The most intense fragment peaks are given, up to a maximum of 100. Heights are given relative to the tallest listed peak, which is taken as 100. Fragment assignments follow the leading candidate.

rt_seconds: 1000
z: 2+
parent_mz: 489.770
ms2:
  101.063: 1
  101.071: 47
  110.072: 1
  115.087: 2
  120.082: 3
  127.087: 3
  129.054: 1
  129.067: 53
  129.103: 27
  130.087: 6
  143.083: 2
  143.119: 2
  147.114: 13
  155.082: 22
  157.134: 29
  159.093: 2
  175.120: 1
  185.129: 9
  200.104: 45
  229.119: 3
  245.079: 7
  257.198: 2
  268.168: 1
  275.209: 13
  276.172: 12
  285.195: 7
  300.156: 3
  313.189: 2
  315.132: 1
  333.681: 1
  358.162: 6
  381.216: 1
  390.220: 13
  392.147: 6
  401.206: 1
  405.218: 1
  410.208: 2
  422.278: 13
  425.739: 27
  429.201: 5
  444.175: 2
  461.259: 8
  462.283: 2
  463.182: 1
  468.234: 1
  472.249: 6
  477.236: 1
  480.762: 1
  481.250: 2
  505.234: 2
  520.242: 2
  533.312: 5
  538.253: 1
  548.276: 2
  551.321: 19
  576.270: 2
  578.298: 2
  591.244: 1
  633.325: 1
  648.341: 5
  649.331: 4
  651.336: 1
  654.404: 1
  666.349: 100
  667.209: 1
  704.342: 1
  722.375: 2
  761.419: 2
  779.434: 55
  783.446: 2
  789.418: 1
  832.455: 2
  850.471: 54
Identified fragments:
147.114	y1+
275.209	y2+
422.278	y3+
551.321	y4+
666.349	y5+
333.681	y5++
779.434	y6+
390.220	y6++
850.471	y7+
425.739	y7++
461.259	y8++
129.067	b2+
200.104	b3+
313.189	b4+
129.103	y1-H2O+
130.087	y1-NH3+
257.198	y2-H2O+
533.312	y4-H2O+
648.341	y5-H2O+
761.419	y6-H2O+
381.216	y6-H2O++
832.455	y7-H2O+
410.208	b5-H2O+
101.071	a2+
285.195	a4+
480.762	precursor-H2O++
115.087	internal AA-CO
143.083	internal AA
157.134	internal AI-CO
185.129	internal AI
229.119	internal ID
245.079	internal DE
276.172	internal FK
300.156	internal AID
358.162	internal IDE
392.147	internal DEF
405.218	internal EFK
429.201	internal AIDE
505.234	internal IDEF
520.242	internal DEFK
120.082	F immonium
Putative peptide: GAAIDEFKK
Posterior probability: 0.99
Alternative assignments: none found
Modified residues: none
Protein match: ATP synthase subunit alpha (atpA, A0A4P6HP40)
Location: 490-498
Peptide ends: one end was not made by the enzyme
Order not fixed by the main ion series: none

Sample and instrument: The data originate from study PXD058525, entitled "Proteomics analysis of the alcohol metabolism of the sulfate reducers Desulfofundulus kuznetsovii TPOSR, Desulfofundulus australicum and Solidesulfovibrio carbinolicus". Sample conditions: material: cells; genotype: wild type; treatment: electron donor: ethanol; dose: 20 mM; medium: sulfate basal medium with cobalt and vitamin B12; time: mid-exponential phase. The proteins had been digested by trypsin. Spectra were acquired by HCD fragmentation; the instrument was Orbitrap Exploris 480.